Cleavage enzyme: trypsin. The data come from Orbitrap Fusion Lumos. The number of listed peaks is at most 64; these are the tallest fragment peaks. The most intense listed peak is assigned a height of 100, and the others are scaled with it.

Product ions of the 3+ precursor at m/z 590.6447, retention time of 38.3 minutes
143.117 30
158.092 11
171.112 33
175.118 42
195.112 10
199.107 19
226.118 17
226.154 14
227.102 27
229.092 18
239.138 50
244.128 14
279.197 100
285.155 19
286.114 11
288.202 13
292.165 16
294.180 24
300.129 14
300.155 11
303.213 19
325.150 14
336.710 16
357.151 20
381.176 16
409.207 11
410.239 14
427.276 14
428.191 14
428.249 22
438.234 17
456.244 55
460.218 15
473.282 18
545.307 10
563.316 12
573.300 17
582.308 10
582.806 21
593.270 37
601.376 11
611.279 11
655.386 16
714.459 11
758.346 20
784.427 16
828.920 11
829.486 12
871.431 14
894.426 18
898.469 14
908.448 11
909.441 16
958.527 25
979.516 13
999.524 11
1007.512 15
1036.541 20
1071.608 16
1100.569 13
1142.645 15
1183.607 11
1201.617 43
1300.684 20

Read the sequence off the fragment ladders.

Precursor (3+) at m/z 590.6447: neutral mass 1768.912 Da.

In the y series, reading runs from the C-terminus and begins at water plus a proton (19.018):
y2 294.180: +275.162 = a gap that fits F + K (order open)
y3 409.207: +115.027 = D
y? 611.279: +202.072 = a gap that fits A + M, or D + S (order open)
y? 758.346: +147.067 = F
y? 871.431: +113.085 = L/I
y? 999.524: +128.093 = K
y? 1100.569: +101.045 = T
y? 1201.617: +101.048 = T
y? 1300.684: +99.067 = V
From the last y ion up to MH+: 469.24 = a gap, left open

Start at 1.007 (a proton) and follow the b series from the N-terminus:
b2 171.112: +170.105 = a gap that fits A + V, or G + L/I (order open)
b3 285.155: +114.043 = N

The complement of y 1300.684 lies 185.09 from b 285.155: a gap that fits A + N, or G + Q (order open)

From these steps alone: [170.105]N[185.09]VTTKLF[202.072]D[275.162]. I and L are not distinguished.

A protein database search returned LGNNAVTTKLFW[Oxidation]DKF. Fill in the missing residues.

170.105 = LG (calculated 170.106)
185.09 = NA (calculated 185.080)
202.072 = W[Oxidation] (calculated 202.074)
275.162 = KF (calculated 275.163)
Its calculated mass is 1768.915 Da, and the precursor gives 1768.912.

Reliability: 0.90
What each peak is:
| m/z | ion |
|---|---|
| 294.180 | y2 +KF |
| 409.207 | y3 +D |
| 611.279 | y4 +W[Oxidation] |
| 758.346 | y5 +F |
| 871.431 | y6 +L |
| 999.524 | y7 +K |
| 1100.569 | y8 +T |
| 1201.617 | y9 +T |
| 1300.684 | y10 +V |
| 828.920 | y14++ |
| 171.112 | b2 +LG |
| 285.155 | b3 +N |
| 593.270 | y4-H2O |
| 1183.607 | y9-H2O |
| 143.117 | a2 |
| 286.114 | GNN internal |
| 300.129 | NNA internal |
| 357.151 | GNNA internal |